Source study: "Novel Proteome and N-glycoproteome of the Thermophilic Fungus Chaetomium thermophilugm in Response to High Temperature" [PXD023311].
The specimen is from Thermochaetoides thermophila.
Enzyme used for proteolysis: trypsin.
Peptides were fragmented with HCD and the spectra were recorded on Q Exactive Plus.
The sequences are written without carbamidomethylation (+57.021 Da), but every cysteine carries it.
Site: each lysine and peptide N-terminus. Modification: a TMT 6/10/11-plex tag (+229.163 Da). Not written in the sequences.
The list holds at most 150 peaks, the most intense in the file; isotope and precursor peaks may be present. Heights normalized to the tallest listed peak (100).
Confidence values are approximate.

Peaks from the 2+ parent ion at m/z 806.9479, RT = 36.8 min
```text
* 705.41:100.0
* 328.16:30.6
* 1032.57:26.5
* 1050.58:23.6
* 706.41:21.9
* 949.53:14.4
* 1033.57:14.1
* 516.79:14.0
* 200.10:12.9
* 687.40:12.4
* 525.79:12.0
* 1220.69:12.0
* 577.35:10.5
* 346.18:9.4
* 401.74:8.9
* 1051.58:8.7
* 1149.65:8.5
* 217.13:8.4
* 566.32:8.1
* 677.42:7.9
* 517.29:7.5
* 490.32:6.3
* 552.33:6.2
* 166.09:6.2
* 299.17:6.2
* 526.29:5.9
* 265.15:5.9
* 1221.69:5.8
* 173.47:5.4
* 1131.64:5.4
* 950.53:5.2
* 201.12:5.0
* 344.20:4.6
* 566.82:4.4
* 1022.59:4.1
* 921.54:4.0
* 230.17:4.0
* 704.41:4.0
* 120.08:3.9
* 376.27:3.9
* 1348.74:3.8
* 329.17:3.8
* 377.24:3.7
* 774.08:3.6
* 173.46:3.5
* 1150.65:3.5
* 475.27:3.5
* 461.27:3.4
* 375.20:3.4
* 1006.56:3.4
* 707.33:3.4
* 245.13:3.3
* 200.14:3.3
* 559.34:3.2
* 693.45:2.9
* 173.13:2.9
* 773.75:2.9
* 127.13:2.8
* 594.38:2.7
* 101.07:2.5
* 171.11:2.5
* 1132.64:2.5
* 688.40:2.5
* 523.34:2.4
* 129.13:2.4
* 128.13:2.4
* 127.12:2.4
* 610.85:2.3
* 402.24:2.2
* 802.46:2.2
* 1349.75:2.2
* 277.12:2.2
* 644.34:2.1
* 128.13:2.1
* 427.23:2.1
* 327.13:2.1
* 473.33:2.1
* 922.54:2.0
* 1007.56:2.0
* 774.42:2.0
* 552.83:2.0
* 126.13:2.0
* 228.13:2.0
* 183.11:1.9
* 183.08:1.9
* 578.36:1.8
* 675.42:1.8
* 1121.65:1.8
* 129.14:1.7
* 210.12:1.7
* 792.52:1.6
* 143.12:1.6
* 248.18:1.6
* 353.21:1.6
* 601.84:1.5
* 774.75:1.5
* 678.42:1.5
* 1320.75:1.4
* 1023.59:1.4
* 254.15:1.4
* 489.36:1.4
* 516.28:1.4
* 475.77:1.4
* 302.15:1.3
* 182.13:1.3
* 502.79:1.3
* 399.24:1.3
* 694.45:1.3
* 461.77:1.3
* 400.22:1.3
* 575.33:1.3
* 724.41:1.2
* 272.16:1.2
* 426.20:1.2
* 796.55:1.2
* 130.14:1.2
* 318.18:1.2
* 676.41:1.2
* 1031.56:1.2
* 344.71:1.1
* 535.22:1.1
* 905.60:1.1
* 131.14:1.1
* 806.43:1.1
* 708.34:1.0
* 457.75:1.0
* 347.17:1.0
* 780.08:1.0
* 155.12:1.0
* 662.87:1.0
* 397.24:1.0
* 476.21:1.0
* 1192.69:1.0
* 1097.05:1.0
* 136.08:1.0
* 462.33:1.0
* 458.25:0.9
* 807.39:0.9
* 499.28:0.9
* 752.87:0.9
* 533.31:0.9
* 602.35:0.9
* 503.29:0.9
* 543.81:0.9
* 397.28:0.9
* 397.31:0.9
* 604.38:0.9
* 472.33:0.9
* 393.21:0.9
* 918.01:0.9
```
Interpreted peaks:
mz,ion
101.07,imm(Q)
120.08,imm(F)
126.13,reporter
127.12,reporter
127.13,reporter
128.13,reporter
128.13,reporter
129.13,reporter
129.14,reporter
130.14,reporter
131.14,reporter
143.12,internal-VA-CO
166.09,y1
171.11,internal-VA
173.13,internal-LS-CO
183.11,internal-LS-H2O
200.10,internal-AQ
200.14,internal-QV-CO
201.12,internal-LS
217.13,internal-PF-CO
228.13,internal-QV
230.17,whole tag
245.13,internal-PF
254.15,internal-TVA-H2O
265.15,y2
272.16,internal-TVA
299.17,internal-VAQ
328.16,internal-PFT-H2O
329.17,internal-PFT-H2O 13C
346.18,internal-PFT
375.20,y3-H2O
377.24,b1
393.21,y3
400.22,internal-TVAQ
462.33,a2
490.32,b2
516.28,internal-PFTVA
559.34,b3-H2O
577.35,b3
578.36,b3 13C
644.34,internal-PFTVAQ
677.42,a4
678.42,a4 13C
687.40,b4-H2O
688.40,b4-H2O 13C
705.41,b4
706.41,b4 13C
802.46,b5
921.54,a6
922.54,a6 13C
949.53,b6
950.53,b6 13C
1022.59,a7
1023.59,a7 13C
1032.57,b7-H2O
1033.57,b7-H2O 13C
1050.58,b7
1051.58,b7 13C
1121.65,a8
1131.64,b8-H2O
1132.64,b8-H2O 13C
1149.65,b8
1150.65,b8 13C
1192.69,a9
1220.69,b9
1221.69,b9 13C
1320.75,a10
1348.74,b10
1349.75,b10 13C
Best candidate: FLSQPFTVAQVF
Estimated confidence: 0.99
Formula: C76[13C]4H118N15[15N]O19; Precursor mass error: -3.2 ppm; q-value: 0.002; Source protein: ATP synthase subunit beta (CTHT_0006240, G0RYC9); Position in protein: 455-466; Organism: Chaetomium thermophilum; Order not shown by the fragments: none